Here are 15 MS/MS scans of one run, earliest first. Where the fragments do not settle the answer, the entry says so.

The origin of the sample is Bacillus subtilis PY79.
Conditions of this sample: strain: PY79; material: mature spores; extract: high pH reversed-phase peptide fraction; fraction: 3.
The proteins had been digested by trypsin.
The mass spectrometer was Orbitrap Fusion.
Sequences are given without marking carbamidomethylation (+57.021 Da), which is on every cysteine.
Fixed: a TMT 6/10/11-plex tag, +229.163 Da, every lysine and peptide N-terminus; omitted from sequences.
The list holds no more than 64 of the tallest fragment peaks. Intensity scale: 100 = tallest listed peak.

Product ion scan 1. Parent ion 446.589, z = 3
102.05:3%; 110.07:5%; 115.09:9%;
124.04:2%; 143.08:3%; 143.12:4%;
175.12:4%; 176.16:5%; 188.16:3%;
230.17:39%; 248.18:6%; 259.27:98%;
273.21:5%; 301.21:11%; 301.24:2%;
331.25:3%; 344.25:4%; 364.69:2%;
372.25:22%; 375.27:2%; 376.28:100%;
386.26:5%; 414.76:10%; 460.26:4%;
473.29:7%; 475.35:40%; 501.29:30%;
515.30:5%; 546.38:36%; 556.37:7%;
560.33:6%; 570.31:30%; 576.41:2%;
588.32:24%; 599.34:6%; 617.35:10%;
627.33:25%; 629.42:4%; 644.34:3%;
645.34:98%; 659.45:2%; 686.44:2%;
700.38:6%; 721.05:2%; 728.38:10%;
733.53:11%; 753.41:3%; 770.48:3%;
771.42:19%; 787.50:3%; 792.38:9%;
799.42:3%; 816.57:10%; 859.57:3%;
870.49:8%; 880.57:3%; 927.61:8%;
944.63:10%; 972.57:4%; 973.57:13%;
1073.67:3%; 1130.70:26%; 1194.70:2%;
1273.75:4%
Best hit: AAESGM(+15.99)AVK
Chance of being right: 0.99
Monoisotopic mass: 1336.7426 Da
Explained intensity: 61%
Cleavages seen: 8 of 8
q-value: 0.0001
Species: Bacillus subtilis
Measured neutral mass: 1336.745 Da
Fragment annotation: imm(E) 102.05, tag ion 230.17, a1 273.21, b1 301.21, a2 344.25, b2 372.25, y1 376.28, a3 473.29, y2 475.35, b3 501.29, y3 546.38, a4 560.33, b4-H2O 570.31, b4 588.32, a5 617.35, b5-H2O 627.33, y4-CH4SO 629.42, b5 645.34, y5-CH4SO 686.44, b6-CH4SO 728.38, b6 792.38, b7-CH4SO 799.42

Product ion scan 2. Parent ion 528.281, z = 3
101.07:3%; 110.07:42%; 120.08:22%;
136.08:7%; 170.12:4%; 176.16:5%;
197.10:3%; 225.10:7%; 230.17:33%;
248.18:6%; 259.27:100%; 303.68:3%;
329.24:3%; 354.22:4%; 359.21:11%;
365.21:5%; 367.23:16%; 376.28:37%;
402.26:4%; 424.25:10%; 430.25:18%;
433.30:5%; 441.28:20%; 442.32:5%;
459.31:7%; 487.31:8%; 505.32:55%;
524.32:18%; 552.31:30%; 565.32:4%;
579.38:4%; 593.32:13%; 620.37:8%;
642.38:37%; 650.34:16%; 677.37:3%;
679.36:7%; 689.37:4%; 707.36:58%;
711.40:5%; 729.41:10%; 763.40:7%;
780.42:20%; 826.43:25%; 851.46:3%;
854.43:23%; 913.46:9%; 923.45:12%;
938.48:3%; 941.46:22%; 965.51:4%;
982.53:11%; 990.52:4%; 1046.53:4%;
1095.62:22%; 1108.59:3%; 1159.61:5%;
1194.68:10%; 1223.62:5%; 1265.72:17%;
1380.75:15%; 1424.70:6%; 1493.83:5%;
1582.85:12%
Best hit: EAYGGFSHEK
Chance of being right: 0.99
Monoisotopic mass: 1581.8193 Da
Explained intensity: 55%
Cleavages seen: 9 of 9
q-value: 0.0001
Species: Bacillus subtilis
Measured neutral mass: 1581.821 Da
Fragment annotation: imm(H) 110.07, imm(F) 120.08, imm(Y) 136.08, internal SH-CO 197.10, internal SH 225.10, tag ion 230.17, b1 359.21, y4++ 365.21, y1 376.28, a2 402.26, b2 430.25, y2-H2O 487.31, y2 505.32, a3 565.32, b3 593.32, y3 642.38, b4 650.34, a5 679.36, b5 707.36, y4-H2O 711.40, y4 729.41, a6 826.43, b6 854.43, a7 913.46, b7-H2O 923.45, b7 941.46, y7 990.52

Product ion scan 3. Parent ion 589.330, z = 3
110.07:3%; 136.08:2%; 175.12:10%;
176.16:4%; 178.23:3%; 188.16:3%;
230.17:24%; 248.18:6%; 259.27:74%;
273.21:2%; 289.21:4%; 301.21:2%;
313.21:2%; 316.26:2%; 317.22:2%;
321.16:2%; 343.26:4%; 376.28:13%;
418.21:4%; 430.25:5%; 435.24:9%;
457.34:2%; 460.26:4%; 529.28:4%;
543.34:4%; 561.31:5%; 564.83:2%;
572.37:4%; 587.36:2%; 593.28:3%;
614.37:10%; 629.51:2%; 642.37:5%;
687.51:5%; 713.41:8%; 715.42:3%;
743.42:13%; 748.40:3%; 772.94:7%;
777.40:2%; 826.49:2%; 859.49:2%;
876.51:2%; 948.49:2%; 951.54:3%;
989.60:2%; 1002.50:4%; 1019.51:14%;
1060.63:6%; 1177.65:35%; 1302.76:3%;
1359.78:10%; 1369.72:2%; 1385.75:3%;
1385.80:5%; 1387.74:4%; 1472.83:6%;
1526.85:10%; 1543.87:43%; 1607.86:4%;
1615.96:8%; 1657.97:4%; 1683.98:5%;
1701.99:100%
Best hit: SM(+15.99)EIAINETKR
Chance of being right: 0.90
Monoisotopic mass: 1764.9810 Da
Explained intensity: 17%
Cleavages seen: 7 of 10
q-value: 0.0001
Species: Bacillus subtilis
Measured neutral mass: 1764.968 Da
Fragment annotation: y1 175.12, tag ion 230.17, a1 289.21, y3++ 317.22, y5-NH3++ 430.25, b3-CH4SO 529.28, y8++ 587.36, b3 593.28, b4-CH4SO 642.37, b5-CH4SO 713.41, b5 777.40, b6-CH4SO 826.49, y5-NH3 859.49, y5 876.51, y6 989.60, y7 1060.63, y9 1302.76, y10-CH4SO 1385.80

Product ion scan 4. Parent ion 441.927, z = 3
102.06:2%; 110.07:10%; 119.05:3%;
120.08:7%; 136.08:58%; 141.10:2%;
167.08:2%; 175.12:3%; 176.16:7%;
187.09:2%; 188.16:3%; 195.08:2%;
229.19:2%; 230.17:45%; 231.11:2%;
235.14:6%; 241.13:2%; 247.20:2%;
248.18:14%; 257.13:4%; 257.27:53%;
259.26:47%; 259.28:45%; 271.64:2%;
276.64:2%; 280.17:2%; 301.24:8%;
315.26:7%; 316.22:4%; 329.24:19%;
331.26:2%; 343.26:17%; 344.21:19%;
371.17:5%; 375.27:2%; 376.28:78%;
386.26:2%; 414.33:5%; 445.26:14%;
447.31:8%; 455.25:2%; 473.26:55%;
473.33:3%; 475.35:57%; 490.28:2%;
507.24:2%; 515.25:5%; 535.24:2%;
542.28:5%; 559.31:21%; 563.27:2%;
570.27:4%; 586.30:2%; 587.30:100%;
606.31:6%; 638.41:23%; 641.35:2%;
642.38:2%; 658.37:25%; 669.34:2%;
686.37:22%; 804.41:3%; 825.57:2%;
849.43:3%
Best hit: NENVYVK
Chance of being right: 0.98
Monoisotopic mass: 1322.7600 Da
Explained intensity: 61%
Cleavages seen: 6 of 6
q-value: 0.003
Species: Bacillus subtilis
Measured neutral mass: 1322.759 Da
Fragment annotation: imm(E) 102.06, imm(Y) 136.08, tag ion 230.17, a1 316.22, b1 344.21, y1 376.28, a2 445.26, b2-H2O 455.25, b2 473.26, y2 475.35, a3 559.31, b3-NH3 570.27, b3 587.30, y3 638.41, a4 658.37, b4-NH3 669.34, b4 686.37, b5 849.43

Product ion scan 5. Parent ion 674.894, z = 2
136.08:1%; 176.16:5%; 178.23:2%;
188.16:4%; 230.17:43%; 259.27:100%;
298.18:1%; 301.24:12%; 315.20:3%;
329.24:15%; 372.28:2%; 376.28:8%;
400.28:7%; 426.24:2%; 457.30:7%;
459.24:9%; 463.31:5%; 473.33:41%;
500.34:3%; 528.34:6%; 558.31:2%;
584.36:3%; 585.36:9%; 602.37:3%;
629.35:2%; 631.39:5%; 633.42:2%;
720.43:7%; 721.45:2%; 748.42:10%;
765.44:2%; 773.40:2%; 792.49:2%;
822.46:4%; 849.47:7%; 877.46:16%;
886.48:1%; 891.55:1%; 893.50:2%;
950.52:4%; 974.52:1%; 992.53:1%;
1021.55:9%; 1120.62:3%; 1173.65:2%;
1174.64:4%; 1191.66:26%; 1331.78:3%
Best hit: NDVASGISK
Chance of being right: 0.90
Monoisotopic mass: 1347.7764 Da
Explained intensity: 18%
Cleavages seen: 7 of 8
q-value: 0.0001
Species: Bacillus subtilis
Measured neutral mass: 1347.773 Da
Fragment annotation: tag ion 230.17, y1 376.28, b2 459.24, y2 463.31, b3 558.31, b4 629.35, y4 633.42, b6 773.40, b7 886.48
Likely also present: VAGAGYEPK, 2+, precursor 675.40. Ions: b2 400.28, b3 457.30, y2 473.33, b4 528.34, b5 585.36, y3 602.37, b6 748.42, y4 765.44, y5 822.46, b7 877.46, y6 893.50, y7 950.52, b8 974.52, y8 1021.55

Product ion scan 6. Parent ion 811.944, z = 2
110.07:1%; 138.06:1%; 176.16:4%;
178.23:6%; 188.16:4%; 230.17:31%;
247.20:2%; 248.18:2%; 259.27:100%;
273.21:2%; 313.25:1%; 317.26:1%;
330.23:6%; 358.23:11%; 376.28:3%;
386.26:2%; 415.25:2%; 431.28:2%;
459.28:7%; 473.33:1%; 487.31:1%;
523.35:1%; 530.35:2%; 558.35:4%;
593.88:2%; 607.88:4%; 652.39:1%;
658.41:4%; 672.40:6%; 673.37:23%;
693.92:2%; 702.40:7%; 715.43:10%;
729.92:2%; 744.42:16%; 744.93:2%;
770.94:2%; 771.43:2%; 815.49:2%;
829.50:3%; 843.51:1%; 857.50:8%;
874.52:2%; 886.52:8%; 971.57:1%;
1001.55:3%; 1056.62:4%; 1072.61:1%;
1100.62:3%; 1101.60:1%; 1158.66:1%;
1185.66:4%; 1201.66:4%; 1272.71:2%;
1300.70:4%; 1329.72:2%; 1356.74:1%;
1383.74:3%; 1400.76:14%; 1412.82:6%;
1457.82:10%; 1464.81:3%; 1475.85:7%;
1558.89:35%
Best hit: QTVDAIKENM(+15.99)
Chance of being right: 0.99
Monoisotopic mass: 1621.8751 Da
Explained intensity: 36%
Cleavages seen: 8 of 9
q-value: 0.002
Species: Bacillus subtilis
Measured neutral mass: 1621.873 Da
Fragment annotation: tag ion 230.17, a1 330.23, b1 358.23, a2 431.28, b2 459.28, a3 530.35, b3 558.35, b7++ 607.88, b8++ 672.40, b4 673.37, y4-CH4SO 702.40, b5 744.42, y5-CH4SO 815.49, a6 829.50, b6 857.50, y6-CH4SO 886.52, y7-CH4SO 1001.55, y8-CH4SO 1100.62, y9-CH4SO 1201.66

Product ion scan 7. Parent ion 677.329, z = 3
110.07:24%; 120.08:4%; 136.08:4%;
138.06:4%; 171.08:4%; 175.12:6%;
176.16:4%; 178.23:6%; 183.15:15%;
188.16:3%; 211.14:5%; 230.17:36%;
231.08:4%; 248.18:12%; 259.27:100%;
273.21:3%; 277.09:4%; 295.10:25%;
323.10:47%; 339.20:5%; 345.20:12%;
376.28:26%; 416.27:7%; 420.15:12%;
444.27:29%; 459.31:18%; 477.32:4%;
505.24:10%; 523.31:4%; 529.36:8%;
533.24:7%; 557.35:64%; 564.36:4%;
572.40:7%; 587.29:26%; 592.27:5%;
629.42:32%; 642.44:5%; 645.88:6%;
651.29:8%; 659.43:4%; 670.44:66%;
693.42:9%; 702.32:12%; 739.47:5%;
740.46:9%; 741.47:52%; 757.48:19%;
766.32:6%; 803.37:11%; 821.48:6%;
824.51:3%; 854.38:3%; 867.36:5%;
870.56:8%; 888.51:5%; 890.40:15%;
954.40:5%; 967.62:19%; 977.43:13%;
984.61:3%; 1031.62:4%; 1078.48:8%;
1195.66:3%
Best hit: DVILAM(+15.99)TSSTDSQM(+15.99)NR
Chance of being right: 0.99
Monoisotopic mass: 2028.9659 Da
Explained intensity: 45%
Cleavages seen: 11 of 15
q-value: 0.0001
Species: Bacillus subtilis
Measured neutral mass: 2028.965 Da
Fragment annotation: y1 175.12, tag ion 230.17, b1 345.20, a2 416.27, b2 444.27, a3 529.36, b3 557.35, y5-CH4SO 587.29, a4 642.44, y5 651.29, b4 670.44, y6-CH4SO 702.32, b5 741.47, y6 766.32, y7-CH4SO 803.37, b6-CH4SO 824.51, y7 867.36, b6 888.51, y8-CH4SO 890.40, y8 954.40, y9-CH4SO 977.43, y10-CH4SO 1078.48

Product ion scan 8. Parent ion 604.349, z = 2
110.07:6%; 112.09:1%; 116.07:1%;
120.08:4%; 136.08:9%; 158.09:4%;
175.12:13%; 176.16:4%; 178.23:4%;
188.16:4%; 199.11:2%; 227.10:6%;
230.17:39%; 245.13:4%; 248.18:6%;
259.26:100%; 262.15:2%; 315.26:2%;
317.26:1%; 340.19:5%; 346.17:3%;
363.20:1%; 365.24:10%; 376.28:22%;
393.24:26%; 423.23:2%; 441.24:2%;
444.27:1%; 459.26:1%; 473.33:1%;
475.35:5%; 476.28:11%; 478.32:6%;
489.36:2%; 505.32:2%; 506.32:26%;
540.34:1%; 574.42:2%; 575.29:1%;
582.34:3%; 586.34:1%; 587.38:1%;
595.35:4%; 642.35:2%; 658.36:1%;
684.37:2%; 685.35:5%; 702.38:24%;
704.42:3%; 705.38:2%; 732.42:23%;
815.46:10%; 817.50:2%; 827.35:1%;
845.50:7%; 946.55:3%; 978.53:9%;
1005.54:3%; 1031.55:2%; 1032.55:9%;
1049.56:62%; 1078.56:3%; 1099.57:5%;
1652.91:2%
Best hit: YIPELTSR
Chance of being right: 0.99
Monoisotopic mass: 1206.6811 Da
Explained intensity: 46%
Cleavages seen: 6 of 7
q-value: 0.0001
Species: Bacillus subtilis
Measured neutral mass: 1206.683 Da
Fragment annotation: imm(R-NH3) 112.09, imm(Y) 136.08, y1-NH3 158.09, y1 175.12, tag ion 230.17, y2-NH3 245.13, y2 262.15, internal IPE 340.19, y3-NH3 346.17, y3 363.20, a1 365.24, b1 393.24, internal PELT 441.24, y4-NH3 459.26, y4 476.28, a2 478.32, b2 506.32, parent-H2O++ 595.35, y6-H2O 684.37, y6-NH3 685.35, y6 702.38, a4 704.42, b4 732.42, y7 815.46, a5 817.50, b5 845.50, b6 946.55

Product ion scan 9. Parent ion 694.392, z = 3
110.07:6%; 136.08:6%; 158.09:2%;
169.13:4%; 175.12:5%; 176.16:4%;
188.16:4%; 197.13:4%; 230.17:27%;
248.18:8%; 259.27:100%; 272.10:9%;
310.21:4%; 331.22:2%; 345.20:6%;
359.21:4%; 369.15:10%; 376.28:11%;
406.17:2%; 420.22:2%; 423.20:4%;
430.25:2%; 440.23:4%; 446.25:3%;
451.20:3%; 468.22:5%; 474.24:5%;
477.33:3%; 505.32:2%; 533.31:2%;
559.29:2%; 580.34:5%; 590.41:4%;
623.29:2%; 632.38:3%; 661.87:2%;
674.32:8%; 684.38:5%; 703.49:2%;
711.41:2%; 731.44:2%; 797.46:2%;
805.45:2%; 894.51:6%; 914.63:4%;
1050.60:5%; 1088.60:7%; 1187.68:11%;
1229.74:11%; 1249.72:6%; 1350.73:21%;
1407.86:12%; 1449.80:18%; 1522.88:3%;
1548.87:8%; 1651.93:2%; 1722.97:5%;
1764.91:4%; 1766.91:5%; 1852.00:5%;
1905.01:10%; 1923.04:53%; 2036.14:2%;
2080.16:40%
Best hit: EAEDKGVYVVISTGR
Chance of being right: 0.99
Monoisotopic mass: 2080.1570 Da
Explained intensity: 31%
Cleavages seen: 12 of 14
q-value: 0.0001
Species: Bacillus subtilis
Measured neutral mass: 2080.154 Da
Fragment annotation: imm(Y) 136.08, y1-NH3 158.09, y1 175.12, tag ion 230.17, a1 331.22, b1 359.21, y4 420.22, b2 430.25, y5 533.31, b3 559.29, y6 632.38, b4 674.32, y7 731.44, y8 894.51, y10 1050.60, b6 1088.60, b7 1187.68, b8 1350.73, y11 1407.86, b9 1449.80, y12 1522.88, b10 1548.87, y13 1651.93, y14 1722.97
Likely also present: DEPIILTK, 2+, precursor 693.94. Ions: y1 376.28, b2 474.24, y2 477.33, y3 590.41, b4 684.38, y4 703.49, b5 797.46

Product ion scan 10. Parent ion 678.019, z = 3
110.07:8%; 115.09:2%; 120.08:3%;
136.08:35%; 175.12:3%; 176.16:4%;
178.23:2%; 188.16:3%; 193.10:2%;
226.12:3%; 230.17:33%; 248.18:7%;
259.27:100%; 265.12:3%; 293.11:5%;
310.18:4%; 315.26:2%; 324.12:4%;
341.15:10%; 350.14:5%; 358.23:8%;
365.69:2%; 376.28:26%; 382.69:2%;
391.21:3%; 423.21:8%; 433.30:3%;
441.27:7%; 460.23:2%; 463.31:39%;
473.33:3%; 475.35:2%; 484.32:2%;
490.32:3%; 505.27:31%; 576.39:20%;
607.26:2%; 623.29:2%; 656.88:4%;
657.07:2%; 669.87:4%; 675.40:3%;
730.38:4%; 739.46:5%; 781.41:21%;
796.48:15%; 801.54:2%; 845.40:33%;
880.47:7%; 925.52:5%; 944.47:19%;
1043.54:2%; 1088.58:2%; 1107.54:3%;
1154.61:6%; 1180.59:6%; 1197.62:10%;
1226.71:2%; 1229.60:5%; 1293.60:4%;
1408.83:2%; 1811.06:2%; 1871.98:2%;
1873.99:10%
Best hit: QM(+15.99)PQDVYEGYLSK
Chance of being right: 0.99
Monoisotopic mass: 2031.0389 Da
Explained intensity: 60%
Cleavages seen: 11 of 12
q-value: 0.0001
Species: Bacillus subtilis
Measured neutral mass: 2031.035 Da
Fragment annotation: imm(Y) 136.08, internal PQ 226.12, tag ion 230.17, internal YE-CO 265.12, internal YE 293.11, internal PQD 341.15, internal YEG 350.14, b1 358.23, y1 376.28, b2-CH4SO 441.27, y2 463.31, b2 505.27, y3 576.39, b4 730.38, y4 739.46, b5-CH4SO 781.41, y5 796.48, b5 845.40, b6-CH4SO 880.47, y6 925.52, b6 944.47, b7-CH4SO 1043.54, y7 1088.58, b7 1107.54, b9-CH4SO 1229.60, b9 1293.60

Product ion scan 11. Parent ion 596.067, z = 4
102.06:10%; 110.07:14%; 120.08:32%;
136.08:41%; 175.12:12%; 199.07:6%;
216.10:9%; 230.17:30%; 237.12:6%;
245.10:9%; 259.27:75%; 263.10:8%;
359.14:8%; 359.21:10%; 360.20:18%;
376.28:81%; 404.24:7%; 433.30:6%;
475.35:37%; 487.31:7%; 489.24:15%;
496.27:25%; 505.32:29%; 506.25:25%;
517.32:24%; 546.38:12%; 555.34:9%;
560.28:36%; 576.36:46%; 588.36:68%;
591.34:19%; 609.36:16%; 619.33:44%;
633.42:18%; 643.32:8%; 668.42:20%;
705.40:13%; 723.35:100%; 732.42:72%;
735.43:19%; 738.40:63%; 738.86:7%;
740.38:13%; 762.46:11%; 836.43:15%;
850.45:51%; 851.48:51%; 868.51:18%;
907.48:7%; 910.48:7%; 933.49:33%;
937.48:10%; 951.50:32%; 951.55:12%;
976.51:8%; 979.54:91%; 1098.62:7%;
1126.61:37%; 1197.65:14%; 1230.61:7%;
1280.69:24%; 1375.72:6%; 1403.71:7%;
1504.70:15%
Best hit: EHIELQFATYNTEAEK
Chance of being right: 0.99
Monoisotopic mass: 2380.2316 Da
Explained intensity: 41%
Cleavages seen: 12 of 15
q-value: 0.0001
Species: Bacillus subtilis
Measured neutral mass: 2380.239 Da
Fragment annotation: imm(E) 102.06, imm(H) 110.07, imm(F) 120.08, imm(Y) 136.08, tag ion 230.17, b1 359.21, y1 376.28, y2-H2O 487.31, b2 496.27, y2 505.32, y3 576.36, b3 609.36, y4 705.40, b4 738.40, b5 851.48, a6 951.55, b6 979.54, a7 1098.62, b7 1126.61, b8 1197.65, b9-H2O 1280.69
Likely also present: SSLAFDTIYAEGQR, 3+, precursor 596.31. Ions: y1 175.12, y3 360.20, b2 404.24, y4 489.24, b3 517.32, y5 560.28, b4 588.36, y6 723.35, b5 735.43, y7 836.43, b6 850.45, y8 937.48, b7 951.50

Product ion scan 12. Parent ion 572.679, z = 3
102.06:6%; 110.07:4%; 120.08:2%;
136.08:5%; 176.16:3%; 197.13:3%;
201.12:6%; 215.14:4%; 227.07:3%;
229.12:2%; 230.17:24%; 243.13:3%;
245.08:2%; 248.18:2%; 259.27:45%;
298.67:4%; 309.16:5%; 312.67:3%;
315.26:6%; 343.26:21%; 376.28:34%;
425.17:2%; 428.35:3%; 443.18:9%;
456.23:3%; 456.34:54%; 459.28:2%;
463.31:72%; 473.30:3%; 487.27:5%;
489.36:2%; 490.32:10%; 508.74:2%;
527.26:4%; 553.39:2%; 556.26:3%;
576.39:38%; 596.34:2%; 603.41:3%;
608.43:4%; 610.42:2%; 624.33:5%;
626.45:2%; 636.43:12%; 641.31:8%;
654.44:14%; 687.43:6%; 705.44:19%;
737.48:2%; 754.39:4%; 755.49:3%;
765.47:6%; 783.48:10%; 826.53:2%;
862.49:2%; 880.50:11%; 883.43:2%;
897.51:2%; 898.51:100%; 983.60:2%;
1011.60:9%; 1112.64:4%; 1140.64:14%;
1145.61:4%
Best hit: ILPTEDLEISK
Chance of being right: 0.99
Monoisotopic mass: 1715.0122 Da
Explained intensity: 77%
Cleavages seen: 10 of 10
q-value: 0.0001
Species: Bacillus subtilis
Measured neutral mass: 1715.015 Da
Fragment annotation: imm(E) 102.06, internal IS 201.12, internal LE-CO 215.14, internal ED-H2O 227.07, internal DL 229.12, tag ion 230.17, internal LE 243.13, internal ED 245.08, a1 315.26, b1 343.26, y1 376.28, a2 428.35, internal PTED 443.18, b2 456.34, y2 463.31, b3 553.39, internal PTEDL 556.26, y3 576.39, a4 626.45, b4-H2O 636.43, b4 654.44, y4-H2O 687.43, y4 705.44, a5 755.49, b5-H2O 765.47, b5 783.48, b6-H2O 880.50, b6 898.51, a7 983.60, b7 1011.60, a8 1112.64, b8 1140.64

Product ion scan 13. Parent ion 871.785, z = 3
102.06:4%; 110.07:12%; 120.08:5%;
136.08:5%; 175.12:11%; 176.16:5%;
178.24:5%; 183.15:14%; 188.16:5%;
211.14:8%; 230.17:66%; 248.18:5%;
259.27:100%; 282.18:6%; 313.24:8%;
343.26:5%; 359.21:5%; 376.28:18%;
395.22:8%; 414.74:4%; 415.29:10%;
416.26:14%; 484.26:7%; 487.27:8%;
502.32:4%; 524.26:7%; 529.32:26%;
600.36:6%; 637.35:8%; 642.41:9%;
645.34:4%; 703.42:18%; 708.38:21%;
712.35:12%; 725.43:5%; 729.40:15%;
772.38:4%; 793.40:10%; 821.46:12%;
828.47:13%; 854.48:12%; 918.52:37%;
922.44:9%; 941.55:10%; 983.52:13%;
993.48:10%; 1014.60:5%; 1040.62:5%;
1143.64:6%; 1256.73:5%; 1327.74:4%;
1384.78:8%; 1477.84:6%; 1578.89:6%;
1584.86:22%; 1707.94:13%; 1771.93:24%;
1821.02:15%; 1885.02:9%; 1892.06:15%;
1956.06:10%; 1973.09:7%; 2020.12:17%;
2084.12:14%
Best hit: TDHEVVGVIENMAYYESAK
Chance of being right: 0.60
Measured neutral mass: 2612.333 Da
Fragment annotation: imm(E) 102.06, imm(H) 110.07, imm(Y) 136.08, tag ion 230.17, y1 376.28, b7++ 484.26, b4 712.35, b5-H2O 793.40

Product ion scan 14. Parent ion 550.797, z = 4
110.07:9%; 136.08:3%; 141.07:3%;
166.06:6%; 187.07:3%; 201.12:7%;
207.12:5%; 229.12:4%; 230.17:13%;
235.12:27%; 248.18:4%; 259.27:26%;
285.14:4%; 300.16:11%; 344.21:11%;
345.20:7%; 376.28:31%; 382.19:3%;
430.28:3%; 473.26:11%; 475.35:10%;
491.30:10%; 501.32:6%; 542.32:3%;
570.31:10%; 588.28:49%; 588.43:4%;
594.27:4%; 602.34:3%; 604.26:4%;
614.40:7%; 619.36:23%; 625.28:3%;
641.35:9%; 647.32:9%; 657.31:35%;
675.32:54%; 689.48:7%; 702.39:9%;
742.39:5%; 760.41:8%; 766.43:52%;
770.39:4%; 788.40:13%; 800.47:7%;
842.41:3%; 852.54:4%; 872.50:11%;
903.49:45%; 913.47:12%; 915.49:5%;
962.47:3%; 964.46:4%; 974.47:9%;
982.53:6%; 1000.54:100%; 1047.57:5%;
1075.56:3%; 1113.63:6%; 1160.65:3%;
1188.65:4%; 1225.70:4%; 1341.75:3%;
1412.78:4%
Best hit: DQDSLADIIPHFQDK
Chance of being right: 0.99
Monoisotopic mass: 2199.1577 Da
Explained intensity: 74%
Cleavages seen: 14 of 14
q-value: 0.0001
Species: Bacillus subtilis
Measured neutral mass: 2199.159 Da
Fragment annotation: imm(H) 110.07, internal AD 187.07, internal SL 201.12, internal PH-CO 207.12, internal DI 229.12, tag ion 230.17, internal PH 235.12, internal HF 285.14, internal LAD 300.16, b1 345.20, y1 376.28, internal PHF 382.19, b2 473.26, y2 491.30, b3 588.28, y3-NH3 602.34, y3 619.36, internal PHFQD 625.28, a4 647.32, b4-H2O 657.31, b4 675.32, a5 760.41, y4 766.43, b5-H2O 770.39, b5 788.40, b6-NH3 842.41, y5 903.49, b7 974.47, y6-H2O 982.53, y6 1000.54, y7 1113.63, y9 1341.75, y10 1412.78

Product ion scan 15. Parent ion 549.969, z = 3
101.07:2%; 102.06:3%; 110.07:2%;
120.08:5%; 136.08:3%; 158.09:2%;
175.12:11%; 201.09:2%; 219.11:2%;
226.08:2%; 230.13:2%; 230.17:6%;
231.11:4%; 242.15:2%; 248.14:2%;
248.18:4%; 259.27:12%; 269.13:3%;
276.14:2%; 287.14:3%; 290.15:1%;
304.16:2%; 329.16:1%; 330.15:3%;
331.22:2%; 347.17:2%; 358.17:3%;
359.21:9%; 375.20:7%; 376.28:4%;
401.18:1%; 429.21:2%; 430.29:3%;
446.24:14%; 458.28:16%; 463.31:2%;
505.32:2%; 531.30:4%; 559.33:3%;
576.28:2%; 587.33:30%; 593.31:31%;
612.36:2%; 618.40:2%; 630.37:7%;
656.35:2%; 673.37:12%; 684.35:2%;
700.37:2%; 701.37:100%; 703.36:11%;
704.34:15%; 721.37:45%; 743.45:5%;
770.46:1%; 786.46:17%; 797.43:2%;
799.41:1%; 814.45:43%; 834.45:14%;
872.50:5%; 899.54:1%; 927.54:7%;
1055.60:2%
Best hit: EVENLLQFAAER
Chance of being right: 0.99
Monoisotopic mass: 1646.8831 Da
Explained intensity: 85%
Cleavages seen: 11 of 11
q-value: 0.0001
Species: Bacillus subtilis
Measured neutral mass: 1646.885 Da
Fragment annotation: imm(Q) 101.07, imm(E) 102.06, imm(F) 120.08, y1-NH3 158.09, y1 175.12, internal AE 201.09, internal FA 219.11, tag ion 230.17, internal LQ 242.15, internal QF-CO 248.14, internal QF 276.14, y2-NH3 287.14, internal FAA 290.15, y2 304.16, a1 331.22, internal QFA 347.17, y3-NH3 358.17, b1 359.21, y3 375.20, y4-NH3 429.21, a2 430.29, y4 446.24, b2 458.28, a3 559.33, y5-NH3 576.28, b3 587.33, y5 593.31, a4 673.37, b4-NH3 684.35, b4 701.37, y6-H2O 703.36, y6-NH3 704.34, y6 721.37, a5 786.46, b5-NH3 797.43, b5 814.45, y7 834.45, a6 899.54, b6 927.54, b7 1055.60